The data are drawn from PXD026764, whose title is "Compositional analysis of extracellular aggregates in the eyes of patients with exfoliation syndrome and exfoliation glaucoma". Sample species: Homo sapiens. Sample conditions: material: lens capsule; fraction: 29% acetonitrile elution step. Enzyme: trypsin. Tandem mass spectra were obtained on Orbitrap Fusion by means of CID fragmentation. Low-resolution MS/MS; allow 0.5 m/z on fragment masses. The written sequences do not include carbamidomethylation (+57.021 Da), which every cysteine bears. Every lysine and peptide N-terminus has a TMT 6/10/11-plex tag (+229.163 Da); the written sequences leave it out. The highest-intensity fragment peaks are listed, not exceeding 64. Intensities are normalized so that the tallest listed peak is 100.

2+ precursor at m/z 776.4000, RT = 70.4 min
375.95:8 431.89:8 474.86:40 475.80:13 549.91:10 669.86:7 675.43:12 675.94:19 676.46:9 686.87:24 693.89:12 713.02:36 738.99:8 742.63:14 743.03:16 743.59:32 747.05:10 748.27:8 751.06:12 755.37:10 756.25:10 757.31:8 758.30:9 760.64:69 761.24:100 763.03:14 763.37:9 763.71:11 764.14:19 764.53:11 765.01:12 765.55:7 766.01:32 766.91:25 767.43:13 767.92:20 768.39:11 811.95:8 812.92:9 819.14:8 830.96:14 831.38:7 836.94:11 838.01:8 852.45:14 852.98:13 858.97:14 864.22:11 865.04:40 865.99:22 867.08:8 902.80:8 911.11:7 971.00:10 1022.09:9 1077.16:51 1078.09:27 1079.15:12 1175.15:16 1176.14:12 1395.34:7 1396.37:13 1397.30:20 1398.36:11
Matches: {"FGFGQVPDNWR": "90%"}
Matched intensity: 27%
Backbone bonds with an ion: 5 of 10
Measured neutral mass: 1550.785 Da
Order not fixed by the main ion series: G2-F3, G4-Q5, P7-D8, N9-R11
Ions assigned:
375.95 8 unknown
431.89 8 unknown
474.86 40 y3+
475.80 13 y3+ M+1
549.91 10 unknown
669.86 7 y5-NH3+
675.43 12 unknown
675.94 19 unknown
676.46 9 unknown
686.87 24 y5+
693.89 12 unknown
713.02 36 unknown
738.99 8 unknown
742.63 14 unknown
743.03 16 unknown
743.59 32 unknown
747.05 10 unknown
748.27 8 unknown
751.06 12 unknown
755.37 10 unknown
756.25 10 unknown
757.31 8 unknown
758.30 9 unknown
760.64 69 unknown
761.24 100 unknown
763.03 14 unknown
763.37 9 unknown
763.71 11 unknown
764.14 19 unknown
764.53 11 unknown
765.01 12 unknown
765.55 7 unknown
766.01 32 b5+
766.91 25 unknown
767.43 13 unknown
767.92 20 unknown
768.39 11 unknown
811.95 8 unknown
812.92 9 unknown
819.14 8 unknown
830.96 14 unknown
831.38 7 unknown
836.94 11 unknown
838.01 8 unknown
852.45 14 unknown
852.98 13 unknown
858.97 14 unknown
864.22 11 unknown
865.04 40 b6+
865.99 22 b6+ M+1
867.08 8 unknown
902.80 8 unknown
911.11 7 unknown
971.00 10 y8+
1022.09 9 unknown
1077.16 51 b8+
1078.09 27 b8+ M+1
1079.15 12 unknown
1175.15 16 y10+
1176.14 12 y10+ M+1
1395.34 7 unknown
1396.37 13 unknown
1397.30 20 unknown
1398.36 11 unknown